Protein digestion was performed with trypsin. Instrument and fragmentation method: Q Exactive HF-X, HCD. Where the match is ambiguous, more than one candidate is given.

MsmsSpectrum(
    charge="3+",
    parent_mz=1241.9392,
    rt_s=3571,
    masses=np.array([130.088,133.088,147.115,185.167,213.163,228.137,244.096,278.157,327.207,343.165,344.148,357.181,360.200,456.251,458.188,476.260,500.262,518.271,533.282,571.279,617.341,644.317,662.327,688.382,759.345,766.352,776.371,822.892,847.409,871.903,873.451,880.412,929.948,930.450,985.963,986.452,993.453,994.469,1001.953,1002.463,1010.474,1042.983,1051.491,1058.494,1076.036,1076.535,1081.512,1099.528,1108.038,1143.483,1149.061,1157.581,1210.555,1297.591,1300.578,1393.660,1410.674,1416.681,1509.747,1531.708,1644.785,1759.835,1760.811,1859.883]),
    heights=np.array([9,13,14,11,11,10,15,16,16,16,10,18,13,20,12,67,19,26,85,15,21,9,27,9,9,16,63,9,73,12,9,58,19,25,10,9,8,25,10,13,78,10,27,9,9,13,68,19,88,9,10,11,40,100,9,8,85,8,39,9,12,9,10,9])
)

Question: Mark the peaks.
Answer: y1 at 147.12, y2 at 278.16, y4 at 476.26, y5 at 533.28, y6 at 662.33, y7 at 776.37, y8 at 847.41, y9 at 1010.47, y10 at 1081.51, y11 at 1210.56, y12 at 1297.59, y13 at 1410.67, y14 at 1509.75, b2 at 213.16, b3 at 360.20, b5 at 518.27, b6 at 617.34, b7 at 688.38, b13 at 1416.68, b14 at 1531.71, b14^2 at 766.35, b15 at 1644.79, b15^2 at 822.89, b16^2 at 880.41, b17^2 at 929.95, b18^2 at 994.47, b19^2 at 1051.49, b20^2 at 1108.04, y1-NH3 at 130.09, y6-H2O at 644.32, y7-NH3 at 759.35, y9-NH3 at 993.45, y13-NH3 at 1393.66, b5-H2O at 500.26, b16-NH3^2 at 871.90, b18-NH3^2 at 985.96, b19-NH3^2 at 1042.98, b20-NH3^2 at 1099.53, b21-NH3^2 at 1149.06, a2 at 185.17, int(NL) at 228.14, int(EN) at 244.10, int(NLV) at 327.21, int(VEN) at 343.17, int(DLD) at 344.15, int(ENL) at 357.18, int(VENL) at 456.25, b17^2 M+1 at 930.45

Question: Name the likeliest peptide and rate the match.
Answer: VLM(+15.99)SAVANAEHNYDLDVENLVISEAYANEGPTMK, probability 99%

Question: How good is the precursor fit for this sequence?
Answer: The mass error is +13.8 ppm, as the calculated m/z is 1241.9221.

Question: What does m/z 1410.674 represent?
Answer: Assignment for m/z 1410.674: y13, i.e. the last 13 residues (ISEAYANEGPTMK), charge 1+.

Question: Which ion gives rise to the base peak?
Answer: The peak at m/z 1297.591 is the ion y12, which here means the last 12 residues (SEAYANEGPTMK), charge 1+.